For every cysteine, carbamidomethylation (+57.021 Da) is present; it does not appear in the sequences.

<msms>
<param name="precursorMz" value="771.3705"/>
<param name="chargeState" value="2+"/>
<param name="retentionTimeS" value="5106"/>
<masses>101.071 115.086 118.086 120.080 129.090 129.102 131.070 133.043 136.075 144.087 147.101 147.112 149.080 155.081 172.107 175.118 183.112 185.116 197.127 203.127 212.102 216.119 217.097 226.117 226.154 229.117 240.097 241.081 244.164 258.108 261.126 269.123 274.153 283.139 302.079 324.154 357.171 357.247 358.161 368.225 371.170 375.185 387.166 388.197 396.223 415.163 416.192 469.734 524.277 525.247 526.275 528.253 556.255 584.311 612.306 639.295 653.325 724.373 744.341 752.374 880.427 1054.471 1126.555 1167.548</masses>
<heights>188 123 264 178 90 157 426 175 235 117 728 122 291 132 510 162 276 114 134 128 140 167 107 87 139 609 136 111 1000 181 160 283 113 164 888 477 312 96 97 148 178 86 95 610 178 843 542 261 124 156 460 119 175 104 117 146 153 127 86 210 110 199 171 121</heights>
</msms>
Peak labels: 118.086 -> y1; 375.185 -> y3; 1126.555 -> y11; 212.102 -> b3; 269.123 -> b4; 416.192 -> b5; 612.306 -> b7; 1054.471 -> b12; 1167.548 -> b13; 229.117 -> y2-H2O; 357.171 -> y3-H2O; 358.161 -> y3-NH3; 584.311 -> y6-H2O; 388.197 -> a5; 226.117 -> PAG internal; 283.139 -> PAGG internal; 396.223 -> PAGGI internal; 524.277 -> PAGGIQ internal; 525.247 -> PVCPA internal; 101.071 -> Imm-Q; 120.080 -> Imm-F; 133.043 -> Imm-C(cam)
Top candidate: GGPGFPVCPAGGIQEV, 85%; alternatively anything else, 15%
Formula: C68H104N18O21S; Share of listed intensity explained: 32%; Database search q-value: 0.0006; Termini: one end was not made by the enzyme; Order not fixed by the main ion series: G1-P3, P6-V7, C8-G12, Q14-E15

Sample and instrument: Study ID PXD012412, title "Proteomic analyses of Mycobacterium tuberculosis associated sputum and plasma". Organisms in this study: Mycobacterium tuberculosis and Homo sapiens. The sample: extract: FASP tryptic digest. The peptides result from digestion with trypsin. MS2 spectra: HCD, acquired on Q Exactive.